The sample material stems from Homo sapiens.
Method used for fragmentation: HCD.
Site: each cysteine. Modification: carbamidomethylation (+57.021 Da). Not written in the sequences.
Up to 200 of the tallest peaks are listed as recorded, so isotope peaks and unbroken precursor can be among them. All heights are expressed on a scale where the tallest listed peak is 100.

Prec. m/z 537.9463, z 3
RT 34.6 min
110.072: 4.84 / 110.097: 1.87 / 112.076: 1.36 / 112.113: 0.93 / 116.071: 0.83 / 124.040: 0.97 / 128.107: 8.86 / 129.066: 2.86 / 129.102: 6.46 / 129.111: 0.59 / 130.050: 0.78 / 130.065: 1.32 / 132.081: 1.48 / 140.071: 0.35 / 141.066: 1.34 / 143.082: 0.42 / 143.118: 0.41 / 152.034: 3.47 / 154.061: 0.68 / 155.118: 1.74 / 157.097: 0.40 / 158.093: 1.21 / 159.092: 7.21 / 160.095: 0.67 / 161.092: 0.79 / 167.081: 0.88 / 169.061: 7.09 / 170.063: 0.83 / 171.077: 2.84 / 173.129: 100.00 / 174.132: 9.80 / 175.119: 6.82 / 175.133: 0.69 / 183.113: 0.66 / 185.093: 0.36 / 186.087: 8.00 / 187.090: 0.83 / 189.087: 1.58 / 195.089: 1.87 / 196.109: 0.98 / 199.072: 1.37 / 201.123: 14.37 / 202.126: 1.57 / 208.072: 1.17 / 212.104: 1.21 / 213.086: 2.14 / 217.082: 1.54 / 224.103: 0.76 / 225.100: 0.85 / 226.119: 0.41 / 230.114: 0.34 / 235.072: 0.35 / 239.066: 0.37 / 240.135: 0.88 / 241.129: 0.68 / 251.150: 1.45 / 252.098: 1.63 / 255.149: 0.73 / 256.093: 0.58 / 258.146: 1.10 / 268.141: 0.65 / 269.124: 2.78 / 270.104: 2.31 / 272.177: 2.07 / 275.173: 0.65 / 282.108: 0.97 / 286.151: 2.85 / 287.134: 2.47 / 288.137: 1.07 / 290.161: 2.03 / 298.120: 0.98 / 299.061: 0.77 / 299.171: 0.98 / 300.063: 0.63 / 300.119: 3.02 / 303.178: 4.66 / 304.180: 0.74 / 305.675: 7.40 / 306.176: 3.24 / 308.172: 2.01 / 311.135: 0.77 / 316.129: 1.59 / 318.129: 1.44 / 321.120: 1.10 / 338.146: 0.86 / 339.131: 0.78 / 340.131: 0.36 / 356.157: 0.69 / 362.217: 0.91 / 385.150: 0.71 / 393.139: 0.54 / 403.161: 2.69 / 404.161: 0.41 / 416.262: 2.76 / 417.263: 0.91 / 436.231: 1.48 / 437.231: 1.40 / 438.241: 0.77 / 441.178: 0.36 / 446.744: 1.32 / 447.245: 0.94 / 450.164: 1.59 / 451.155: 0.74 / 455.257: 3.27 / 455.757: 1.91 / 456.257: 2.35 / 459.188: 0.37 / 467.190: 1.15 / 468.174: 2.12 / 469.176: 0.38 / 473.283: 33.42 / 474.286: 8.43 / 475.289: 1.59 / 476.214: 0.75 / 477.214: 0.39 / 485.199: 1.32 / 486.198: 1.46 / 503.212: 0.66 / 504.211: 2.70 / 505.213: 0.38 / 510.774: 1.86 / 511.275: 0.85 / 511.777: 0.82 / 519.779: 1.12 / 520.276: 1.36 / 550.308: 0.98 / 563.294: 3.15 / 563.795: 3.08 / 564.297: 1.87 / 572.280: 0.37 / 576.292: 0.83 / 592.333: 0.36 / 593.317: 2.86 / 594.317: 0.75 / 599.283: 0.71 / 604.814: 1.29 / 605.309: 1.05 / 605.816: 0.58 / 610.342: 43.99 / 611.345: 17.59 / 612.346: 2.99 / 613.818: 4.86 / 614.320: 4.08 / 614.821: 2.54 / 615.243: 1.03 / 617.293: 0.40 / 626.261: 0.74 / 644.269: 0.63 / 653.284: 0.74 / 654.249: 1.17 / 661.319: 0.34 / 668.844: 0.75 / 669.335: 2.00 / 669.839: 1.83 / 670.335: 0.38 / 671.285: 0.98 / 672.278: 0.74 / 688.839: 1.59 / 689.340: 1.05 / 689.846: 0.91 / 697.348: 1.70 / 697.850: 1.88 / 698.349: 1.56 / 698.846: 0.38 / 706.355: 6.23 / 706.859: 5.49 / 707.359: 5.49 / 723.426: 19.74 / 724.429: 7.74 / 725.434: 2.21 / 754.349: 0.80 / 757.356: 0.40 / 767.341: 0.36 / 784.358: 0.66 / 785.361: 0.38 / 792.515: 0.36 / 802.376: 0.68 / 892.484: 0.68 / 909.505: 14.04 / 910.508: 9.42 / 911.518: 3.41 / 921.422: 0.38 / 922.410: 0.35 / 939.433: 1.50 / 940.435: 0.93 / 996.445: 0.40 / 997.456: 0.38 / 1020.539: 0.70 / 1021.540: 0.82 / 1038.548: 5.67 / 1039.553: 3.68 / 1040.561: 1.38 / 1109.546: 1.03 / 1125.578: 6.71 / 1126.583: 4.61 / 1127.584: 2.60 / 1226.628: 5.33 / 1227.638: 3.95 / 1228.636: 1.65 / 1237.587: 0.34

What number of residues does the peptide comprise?
It has 14 residues.

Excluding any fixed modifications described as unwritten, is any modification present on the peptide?
The answer is no.

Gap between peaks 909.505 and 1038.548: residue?
Gap 129.043: glutamate (E), residue mass 129.043.

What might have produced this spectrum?
TVGQTSEWIHGIQR
Probability: 99%
Runners-up: n/a

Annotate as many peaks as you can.
110.072 imm. H, 129.102 VG-CO internal, 157.097 VG internal, 158.093 y1-NH3, 159.092 imm. W, 160.095 imm. W M+1, 161.092 TS-CO internal, 171.077 TS-H2O internal, 173.129 a2, 174.132 a2 M+1, 175.119 y1, 175.133 a2 M+2, 183.113 b2-H2O, 186.087 GQ internal, 187.090 GQ internal M+1, 189.087 TS internal, 195.089 HG internal, 199.072 SE-H2O internal, 201.123 b2, 202.126 b2 M+1, 212.104 QT-H2O internal, 217.082 SE internal, 230.114 QT internal, 240.135 b3-H2O, 251.150 IH internal, 258.146 b3, 269.124 GQT-H2O internal, 286.151 y2-NH3, 287.134 GQT internal, 288.137 EW-CO internal, 298.120 EW-H2O internal, 299.171 GIQ internal, 300.119 TSE-H2O internal, 303.178 y2, 304.180 y2 M+1, 305.675 y5++, 306.176 y5++ M+1, 308.172 IHG internal, 316.129 EW internal, 318.129 TSE internal, 362.217 y6++, 385.150 SEW-H2O internal, 403.161 SEW internal, 404.161 SEW internal M+1, 416.262 y3, 417.263 y3 M+1, 436.231 HGIQ internal, 437.231 WIH internal, 446.744 y7-NH3++, 447.245 y7-NH3++ M+1, 455.257 y7++, 455.757 y7++ M+1, 473.283 y4, 474.286 y4 M+1, 475.289 y4 M+2, 504.211 TSEW internal, 505.213 TSEW internal M+1, 510.774 y8-H2O++, 511.275 y8-H2O++ M+1, 511.777 y8-H2O++ M+2, 519.779 y8++, 520.276 y8++ M+1, 563.294 y9++, 563.795 y9++ M+1, 564.297 y9++ M+2, 593.317 y5-NH3, 594.317 y5-NH3 M+1, 604.814 y10-H2O++, 610.342 y5, 611.345 y5 M+1, 612.346 y5 M+2, 613.818 y10++, 614.320 y10++ M+1, 614.821 y10++ M+2, 668.844 y11-H2O++, 669.335 y11-NH3++, 669.839 y11-NH3++ M+1, 670.335 y11-NH3++ M+2, 697.348 y12-H2O++, 697.850 y12-NH3++, 698.349 y12-NH3++ M+1, 698.846 y12-NH3++ M+2, 706.355 y12++, 706.859 y12++ M+1, 707.359 y12++ M+2, 723.426 y6, 724.429 y6 M+1, 725.434 y6 M+2, 892.484 y7-NH3, 909.505 y7, 910.508 y7 M+1, 911.518 y7 M+2, 1020.539 y8-H2O, 1021.540 y8-H2O M+1, 1038.548 y8, 1039.553 y8 M+1, 1040.561 y8 M+2, 1125.578 y9, 1126.583 y9 M+1, 1127.584 y9 M+2, 1226.628 y10, 1227.638 y10 M+1, 1228.636 y10 M+2

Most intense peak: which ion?
m/z 173.129 is due to a2, that is, the first 2 residues (TV), charge 1+, minus CO.